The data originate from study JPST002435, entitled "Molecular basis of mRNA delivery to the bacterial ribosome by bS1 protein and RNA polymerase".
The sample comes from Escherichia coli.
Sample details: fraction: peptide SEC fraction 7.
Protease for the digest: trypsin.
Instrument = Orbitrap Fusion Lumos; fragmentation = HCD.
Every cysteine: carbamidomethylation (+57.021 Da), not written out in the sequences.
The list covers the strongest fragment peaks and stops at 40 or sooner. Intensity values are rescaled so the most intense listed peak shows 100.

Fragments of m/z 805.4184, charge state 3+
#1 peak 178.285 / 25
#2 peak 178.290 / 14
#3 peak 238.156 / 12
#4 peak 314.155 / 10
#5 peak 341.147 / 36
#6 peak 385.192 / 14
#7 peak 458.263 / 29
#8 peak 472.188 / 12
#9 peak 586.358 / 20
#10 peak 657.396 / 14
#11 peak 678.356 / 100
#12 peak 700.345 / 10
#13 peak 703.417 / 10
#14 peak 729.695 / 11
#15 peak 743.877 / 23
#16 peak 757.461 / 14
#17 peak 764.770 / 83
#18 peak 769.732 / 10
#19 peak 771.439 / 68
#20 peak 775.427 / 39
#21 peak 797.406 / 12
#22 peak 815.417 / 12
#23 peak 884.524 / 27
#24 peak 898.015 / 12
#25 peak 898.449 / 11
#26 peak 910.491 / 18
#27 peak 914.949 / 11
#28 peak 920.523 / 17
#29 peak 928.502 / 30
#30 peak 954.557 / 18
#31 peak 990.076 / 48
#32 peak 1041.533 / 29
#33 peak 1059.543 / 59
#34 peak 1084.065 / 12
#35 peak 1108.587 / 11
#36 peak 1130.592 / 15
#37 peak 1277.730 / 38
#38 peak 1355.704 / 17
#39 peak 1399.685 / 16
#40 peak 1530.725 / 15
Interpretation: LSLGDLDTLMPQDMINAKPISAA, probability 0.99
Theoretical neutral mass: 2413.2233 Da; Mass error: +4.2 ppm; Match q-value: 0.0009; Protein match: DNA-directed RNA polymerase subunit beta (rpoB, P0A8V4); Location: 479-501; Protein's organism: Escherichia coli
Marked peaks: [(458.263, "y5+"), (586.358, "y6+"), (657.396, "y7+"), (771.439, "y8+"), (884.524, "y9+"), (1130.592, "y11+"), (1355.704, "y13+"), (678.356, "y13++"), (743.877, "y14++"), (815.417, "b8+"), (928.502, "b9+"), (1059.543, "b10+"), (1399.685, "b13+"), (1530.725, "b14+"), (1084.065, "b20++"), (797.406, "b8-H2O+"), (910.491, "b9-H2O+"), (1041.533, "b10-H2O+"), (341.147, "int PQD"), (472.188, "int MPQD")]